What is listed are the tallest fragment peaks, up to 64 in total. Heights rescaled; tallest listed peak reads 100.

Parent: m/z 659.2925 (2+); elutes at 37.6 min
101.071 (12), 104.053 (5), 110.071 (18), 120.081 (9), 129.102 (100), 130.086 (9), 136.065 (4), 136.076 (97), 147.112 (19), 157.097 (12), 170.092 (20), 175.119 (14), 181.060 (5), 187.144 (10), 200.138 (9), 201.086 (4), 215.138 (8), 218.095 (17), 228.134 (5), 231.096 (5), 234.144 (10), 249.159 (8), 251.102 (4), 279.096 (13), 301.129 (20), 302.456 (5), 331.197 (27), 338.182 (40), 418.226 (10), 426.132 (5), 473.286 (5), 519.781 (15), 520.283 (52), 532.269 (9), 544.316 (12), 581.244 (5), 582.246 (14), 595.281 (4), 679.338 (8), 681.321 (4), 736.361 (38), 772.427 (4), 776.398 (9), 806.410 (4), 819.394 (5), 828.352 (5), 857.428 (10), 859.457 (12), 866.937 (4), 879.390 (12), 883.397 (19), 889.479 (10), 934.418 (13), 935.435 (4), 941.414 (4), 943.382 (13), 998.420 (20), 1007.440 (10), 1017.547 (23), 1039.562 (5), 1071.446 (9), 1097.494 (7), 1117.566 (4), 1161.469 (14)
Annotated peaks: 147.11 is y1 +K | 234.14 is y2 +S | 331.20 is y3 +P | 418.23 is y4 +S | 532.27 is y5 +N | 679.34 is y6 +F | 736.36 is y7 +G | 883.40 is y8 +M[+15.9949] | 998.42 is y9 +D | 1161.47 is y10 +Y | 581.24 is y10²⁺ | 157.10 is b2 +GV | 130.09 is y1-NH3 | 819.39 is y8-CH4SO | 934.42 is y9-CH4SO | 129.10 is a2 | 251.10 is YD-CO internal | 279.10 is YD internal | 426.13 is YDM[+15.9949] internal | 104.05 is immonium M | 120.08 is immonium F | 136.08 is immonium Y
Top hit: GVYDM[+15.9949]GFNSPSK
Confidence: 0.99
Alternative assignments: none
Calculated mass: 1316.5707 Da
Error: -0.2 ppm
Matched intensity: 50%
Backbone bonds with an ion: 10 of 11
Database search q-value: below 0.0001
Protein: RNA helicase (A0A7M7QBS9)
Observed mass: 1316.570 Da
Order not shown by the fragments: G1-V2
Likely interfering peptide: NMQDM[+15.9949]VEDYR (2+, m/z 658.77): 175.12 is y1 | 338.18 is y2 | 582.25 is y4 | 681.32 is y5 | 828.35 is y6 | 943.38 is y7

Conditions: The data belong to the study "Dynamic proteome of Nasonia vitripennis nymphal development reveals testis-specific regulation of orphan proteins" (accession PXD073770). The origin of the sample is Nasonia vitripennis. The peptides result from digestion with trypsin. The measurements were made on Q Exactive HF.